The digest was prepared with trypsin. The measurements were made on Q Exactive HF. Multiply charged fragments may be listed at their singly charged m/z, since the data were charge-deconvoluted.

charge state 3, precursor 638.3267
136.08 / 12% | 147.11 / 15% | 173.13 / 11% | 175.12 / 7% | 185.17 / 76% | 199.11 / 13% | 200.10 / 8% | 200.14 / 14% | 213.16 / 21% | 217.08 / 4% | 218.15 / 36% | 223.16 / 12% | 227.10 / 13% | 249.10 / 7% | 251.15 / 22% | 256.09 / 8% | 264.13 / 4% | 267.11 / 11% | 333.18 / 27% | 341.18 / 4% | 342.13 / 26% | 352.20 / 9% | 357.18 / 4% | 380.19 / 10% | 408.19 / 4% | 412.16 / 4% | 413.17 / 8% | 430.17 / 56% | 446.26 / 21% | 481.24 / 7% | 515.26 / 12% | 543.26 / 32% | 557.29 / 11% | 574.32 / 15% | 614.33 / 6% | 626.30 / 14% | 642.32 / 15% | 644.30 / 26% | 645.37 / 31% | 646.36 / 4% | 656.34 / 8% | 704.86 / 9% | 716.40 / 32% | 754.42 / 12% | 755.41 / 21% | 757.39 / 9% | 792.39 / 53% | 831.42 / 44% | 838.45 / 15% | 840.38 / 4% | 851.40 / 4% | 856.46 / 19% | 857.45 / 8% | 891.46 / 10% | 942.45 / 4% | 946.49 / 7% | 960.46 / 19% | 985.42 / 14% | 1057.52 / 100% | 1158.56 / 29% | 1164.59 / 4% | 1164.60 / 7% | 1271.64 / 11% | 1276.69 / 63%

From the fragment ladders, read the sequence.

Neutral precursor mass: 1911.958 Da, from m/z 638.3267 at charge 3+.

y fragments, read from the C-terminus, starting with one water and one proton (19.018):
y1 147.11: +128.09 = K
y2 218.15: +71.04 = A
y3 333.18: +115.03 = D
y4 446.26: +113.08 = L/I
y5 574.32: +128.06 = Q
y6 645.37: +71.05 = A
y7 716.40: +71.03 = A
y8 831.42: +115.02 = D
y9 960.46: +129.04 = E
y10 1057.52: +97.06 = P
y11 1158.56: +101.04 = T
y12 1271.64: +113.08 = L/I
From the final y ion to the whole peptide (MH+): 641.33 = a gap that this step does not resolve

Reading the b ions from the N-terminus, with a proton (1.007) as the start:
b2 213.16: +212.15 = possibly L/I + V
b ion 642.32: +429.16 = a gap that this step does not resolve
b ion 755.41: +113.09 = L/I
b ion 856.46: +101.05 = T

Together the steps give [gap 212.15][gap 429.16]LTPEDAAQLDAK, with each open stretch written as its mass. L = Leu or Ile.

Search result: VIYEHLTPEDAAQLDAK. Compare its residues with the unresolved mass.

Gap 212.15 -> VI (212.152)
Gap 429.16 -> YEH (429.165)
Total: 1911.958 Da calculated, 1911.958 Da from the precursor.

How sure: 99%
What each peak is: 147.11: y1; 218.15: y2; 333.18: y3; 446.26: y4; 574.32: y5; 645.37: y6; 716.40: y7; 831.42: y8; 960.46: y9; 1057.52: y10; 1158.56: y11; 1271.64: y12; 704.86: y13^2; 213.16: b2; 642.32: b5; 755.41: b6; 856.46: b7; 200.14: y2-H2O; 557.29: y5-NH3; 942.45: y9-H2O; 838.45: b7-H2O; 185.17: a2; 614.33: a5; 199.11: TP internal; 200.10: AQ internal; 223.16: HL-CO internal; 227.10: PE internal; 249.10: EH-H2O internal; 251.15: HL internal; 267.11: EH internal; 342.13: PED internal; 352.20: HLT internal; 357.18: QLD internal; 380.19: EHL internal; 412.16: YEH-H2O internal; 413.17: PEDA internal; 430.17: YEH internal; 481.24: EHLT internal; 543.26: IYEH internal; 136.08: Y immonium